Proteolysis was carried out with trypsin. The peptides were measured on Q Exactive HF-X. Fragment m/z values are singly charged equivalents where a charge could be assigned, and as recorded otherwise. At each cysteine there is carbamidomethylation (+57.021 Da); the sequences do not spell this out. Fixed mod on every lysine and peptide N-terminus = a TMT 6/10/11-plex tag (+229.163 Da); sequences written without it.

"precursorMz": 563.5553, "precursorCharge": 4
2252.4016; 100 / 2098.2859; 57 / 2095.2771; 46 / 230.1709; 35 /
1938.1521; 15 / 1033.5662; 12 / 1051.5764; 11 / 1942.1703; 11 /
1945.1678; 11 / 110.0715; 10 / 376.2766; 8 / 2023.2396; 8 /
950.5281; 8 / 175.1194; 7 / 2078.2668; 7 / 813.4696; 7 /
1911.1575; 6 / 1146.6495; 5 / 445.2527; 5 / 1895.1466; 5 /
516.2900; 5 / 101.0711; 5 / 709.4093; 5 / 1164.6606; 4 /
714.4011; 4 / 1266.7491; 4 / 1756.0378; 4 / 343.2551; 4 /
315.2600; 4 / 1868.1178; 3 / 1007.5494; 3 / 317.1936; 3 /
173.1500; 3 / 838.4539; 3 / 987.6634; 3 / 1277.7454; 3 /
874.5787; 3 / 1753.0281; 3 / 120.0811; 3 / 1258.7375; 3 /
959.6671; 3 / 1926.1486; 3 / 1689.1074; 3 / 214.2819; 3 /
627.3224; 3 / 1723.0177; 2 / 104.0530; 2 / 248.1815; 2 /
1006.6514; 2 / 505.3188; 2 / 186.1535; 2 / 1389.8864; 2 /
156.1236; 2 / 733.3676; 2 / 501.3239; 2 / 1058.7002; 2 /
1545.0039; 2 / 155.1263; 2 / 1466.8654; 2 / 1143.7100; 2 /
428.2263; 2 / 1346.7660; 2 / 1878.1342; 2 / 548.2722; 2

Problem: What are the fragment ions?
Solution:
- 175.12: y1 +R
- 317.19: y3 +AA
- 445.25: y4 +Q
- 516.29: y5 +A
- 714.40: b4
- 813.47: b5 +V
- 950.53: b6 +H
- 1051.58: b7 +T
- 1164.66: b8 +L
- 1277.75: b9 +L
- 428.23: y4-NH3
- 627.32: y6-NH3
- 1033.57: b7-H2O
- 1146.65: b8-H2O
- 1346.77: b10-H2O
- 101.07: Imm-Q
- 110.07: Imm-H
- 230.17: intact tag

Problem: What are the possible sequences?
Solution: {"VQEQVHTLLSQDQAQAAR": 0.99}

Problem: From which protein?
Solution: Cytoskeleton-associated protein 4 (CKAP4, Q07065), residues 506 to 523.

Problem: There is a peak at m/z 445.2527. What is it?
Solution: m/z 445.2527 is identified as y4, representing the last 4 residues (QAAR), charge 1+.

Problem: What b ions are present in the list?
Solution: b4, b5, b6, b7, b8 and b9.

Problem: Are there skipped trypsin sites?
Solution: None were missed.